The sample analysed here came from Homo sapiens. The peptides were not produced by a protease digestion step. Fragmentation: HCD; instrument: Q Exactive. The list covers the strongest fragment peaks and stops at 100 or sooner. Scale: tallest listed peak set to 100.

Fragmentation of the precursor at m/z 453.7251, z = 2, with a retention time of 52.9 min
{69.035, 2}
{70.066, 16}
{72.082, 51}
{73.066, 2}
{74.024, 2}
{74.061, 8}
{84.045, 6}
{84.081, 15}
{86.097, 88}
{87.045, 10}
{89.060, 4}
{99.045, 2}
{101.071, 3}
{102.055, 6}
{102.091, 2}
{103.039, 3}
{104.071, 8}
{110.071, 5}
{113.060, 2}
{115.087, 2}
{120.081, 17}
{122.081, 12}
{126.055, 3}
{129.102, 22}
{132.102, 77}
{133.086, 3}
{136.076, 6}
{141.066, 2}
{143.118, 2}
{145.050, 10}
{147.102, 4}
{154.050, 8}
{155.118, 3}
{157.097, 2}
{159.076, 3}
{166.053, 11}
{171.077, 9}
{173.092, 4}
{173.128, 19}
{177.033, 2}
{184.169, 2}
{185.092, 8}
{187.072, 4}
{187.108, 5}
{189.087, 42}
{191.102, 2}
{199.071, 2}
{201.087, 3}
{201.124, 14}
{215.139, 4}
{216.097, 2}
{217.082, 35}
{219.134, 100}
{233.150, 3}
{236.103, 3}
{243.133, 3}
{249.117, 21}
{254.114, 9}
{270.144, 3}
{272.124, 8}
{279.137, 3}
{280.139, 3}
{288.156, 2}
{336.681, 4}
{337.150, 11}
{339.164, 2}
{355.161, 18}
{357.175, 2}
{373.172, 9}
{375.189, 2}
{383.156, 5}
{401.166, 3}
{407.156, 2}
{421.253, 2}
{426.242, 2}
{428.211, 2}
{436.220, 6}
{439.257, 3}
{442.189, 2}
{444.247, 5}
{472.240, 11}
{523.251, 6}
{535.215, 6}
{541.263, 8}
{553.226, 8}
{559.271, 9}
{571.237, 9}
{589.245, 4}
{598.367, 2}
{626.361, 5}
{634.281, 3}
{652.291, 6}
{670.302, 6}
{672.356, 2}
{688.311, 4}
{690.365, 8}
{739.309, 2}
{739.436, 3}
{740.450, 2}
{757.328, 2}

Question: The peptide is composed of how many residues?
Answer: Length: 9 residues.

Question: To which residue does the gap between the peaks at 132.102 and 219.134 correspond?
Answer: The spacing comes out at 87.032. That corresponds to serine (S), residue mass 87.032.

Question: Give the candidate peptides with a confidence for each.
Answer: SEPSSTVSL
ID confidence: 98%
Other possibilities: none found

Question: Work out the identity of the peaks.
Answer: 70.066 is Imm-P | 72.082 is Imm-V | 74.061 is Imm-T | 84.045 is Imm-E-H2O | 86.097 is Imm-L/I | 102.055 is Imm-E | 132.102 is y1+ | 157.097 is int. PS-CO | 185.092 is int. PS | 187.108 is int. VS | 189.087 is a2+ | 199.071 is b2-H2O+ | 201.124 is y2-H2O+ | 217.082 is b2+ | 219.134 is y2+ | 254.114 is int. PSS-H2O | 270.144 is int. STV-H2O | 272.124 is int. PSS | 288.156 is int. STV | 373.172 is a4+ | 375.189 is int. SSTV | 383.156 is b4-H2O+ | 401.166 is b4+ | 472.240 is int. PSSTV | 559.271 is int. PSSTVS | 571.237 is b6-H2O+ | 589.245 is b6+ | 670.302 is b7-H2O+ | 672.356 is y7-H2O+ | 688.311 is b7+ | 690.365 is y7+

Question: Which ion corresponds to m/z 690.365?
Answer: The annotation at m/z 690.365 is y7+, which stands for the last 7 residues (PSSTVSL), charge 1+.